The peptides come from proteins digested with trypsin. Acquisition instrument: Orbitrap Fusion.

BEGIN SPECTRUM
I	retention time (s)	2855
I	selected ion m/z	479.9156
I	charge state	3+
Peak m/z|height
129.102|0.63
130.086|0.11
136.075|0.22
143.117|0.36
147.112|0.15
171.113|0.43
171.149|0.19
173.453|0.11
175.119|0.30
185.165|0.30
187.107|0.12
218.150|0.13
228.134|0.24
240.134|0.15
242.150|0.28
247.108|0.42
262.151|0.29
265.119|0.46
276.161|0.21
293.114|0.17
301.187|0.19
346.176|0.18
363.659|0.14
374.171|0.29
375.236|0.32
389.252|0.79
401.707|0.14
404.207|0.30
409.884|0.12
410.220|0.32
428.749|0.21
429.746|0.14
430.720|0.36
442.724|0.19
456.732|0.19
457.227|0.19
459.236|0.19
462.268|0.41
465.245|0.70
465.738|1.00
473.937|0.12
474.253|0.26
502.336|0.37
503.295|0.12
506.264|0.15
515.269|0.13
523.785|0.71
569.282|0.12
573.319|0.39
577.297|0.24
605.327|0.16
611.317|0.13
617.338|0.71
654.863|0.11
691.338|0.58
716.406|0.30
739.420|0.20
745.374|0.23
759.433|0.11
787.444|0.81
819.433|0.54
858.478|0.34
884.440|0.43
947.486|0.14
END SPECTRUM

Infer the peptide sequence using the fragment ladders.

Precursor m/z 479.9156, charge 3+, neutral mass 1436.725 Da.

y series read C-terminus first; origin at water plus a proton (19.018):
y1 175.119: +156.101 = R
y2 262.151: +87.032 = S
y3 375.236: +113.085 = L/I
y4 462.268: +87.032 = S
y5 577.297: +115.029 = D
y6 691.338: +114.041 = N
y7 819.433: +128.095 = K
y8 947.486: +128.053 = Q
Mass difference, last y ion to MH+: 490.25 = a gap, left open

Combined: {490.25}QKNDSLSR. These steps give only the mass of each gap. I and L are not distinguished.

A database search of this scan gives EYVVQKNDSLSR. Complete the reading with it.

EYVV accounts for the 490.25 gap (calc. 490.243).
The peptide's calculated mass is 1436.726 Da.

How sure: confident
Ion assignments: immonium Y at 136.08 | y1+ at 175.12 | internal-VQ at 228.13 | y2+ at 262.15 | a2+ at 265.12 | b2+ at 293.11 | y6++ at 346.18 | b3-H2O+ at 374.17 | y3+ at 375.24 | y7-NH3++ at 401.71 | y7++ at 410.22 | y4+ at 462.27 | y8-H2O++ at 465.25 | y8-NH3++ at 465.74 | y8++ at 474.25 | y9-NH3++ at 515.27 | y9++ at 523.79 | y10++ at 573.32 | y5+ at 577.30 | y6+ at 691.34 | y7+ at 819.43 | y8+ at 947.49